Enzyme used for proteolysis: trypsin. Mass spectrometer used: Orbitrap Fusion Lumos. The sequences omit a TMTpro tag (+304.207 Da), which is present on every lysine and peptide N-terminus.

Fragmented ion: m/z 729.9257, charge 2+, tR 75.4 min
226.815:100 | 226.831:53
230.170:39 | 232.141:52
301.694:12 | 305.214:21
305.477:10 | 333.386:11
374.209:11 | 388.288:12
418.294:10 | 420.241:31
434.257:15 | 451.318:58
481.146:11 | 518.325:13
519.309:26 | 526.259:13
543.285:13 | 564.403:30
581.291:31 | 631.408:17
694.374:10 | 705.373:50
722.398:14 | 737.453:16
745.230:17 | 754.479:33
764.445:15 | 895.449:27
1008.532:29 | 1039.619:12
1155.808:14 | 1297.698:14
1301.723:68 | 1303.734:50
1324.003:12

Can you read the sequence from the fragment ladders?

The precursor has m/z 729.9257 and charge 2+, which gives a neutral mass of 1457.837 Da.

y series, C-terminal end first, starting from the mass of water plus a proton (19.018):
y1 451.318: +432.300 = K(+304.21)
y2 564.403: +113.085 = L/I
y3 754.479: +190.076 = W(+3.99)
y? 1039.619: +285.140 = tentatively E + R, or V + W, order unknown
Final y -> MH+: 419.23 = D with the terminal +304.21

b series, N-terminal end first, starting from the mass of a proton (1.007):
b1 420.241: +419.234 = D with the terminal +304.21
b2 519.309: +99.068 = V
b? 705.373: +186.064 = tentatively W, or A + D, or E + G, order unknown
b? 895.449: +190.076 = W(+3.99)
b? 1008.532: +113.083 = L/I
Difference between MH+ less water and the last b ion: 432.30 = K(+304.21)

Together the steps give DV[gap 186.064]W(+3.99)LK, with each open stretch written as its mass. Read L as L or I.

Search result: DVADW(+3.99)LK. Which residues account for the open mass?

- AD: calculated 186.064, observed 186.064
Total: 1457.838 Da calculated, 1457.837 Da from the precursor.

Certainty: 90%
Fragment ions: 305.214: intact tag | 420.241: b1 | 451.318: y1 | 519.309: b2 | 564.403: y2 | 705.373: b4 | 737.453: y3-17 | 754.479: y3 | 895.449: b5 | 1008.532: b6 | 1039.619: y6